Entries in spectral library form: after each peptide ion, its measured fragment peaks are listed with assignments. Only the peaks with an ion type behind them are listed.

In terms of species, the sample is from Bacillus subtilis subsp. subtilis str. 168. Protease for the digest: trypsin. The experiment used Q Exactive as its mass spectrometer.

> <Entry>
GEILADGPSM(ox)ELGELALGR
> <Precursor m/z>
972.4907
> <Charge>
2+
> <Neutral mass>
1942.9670
m/z (Th), intensity, assignment
300.155, 100, b3
232.140, 38, y2
187.071, 36, b2
416.258, 26, y4
345.226, 17, y3
371.190, 17, int GELA
175.119, 15, y1
529.346, 14, y5
715.411, 12, y7
957.540, 8, y9
828.490, 7, y8
Conf.: confident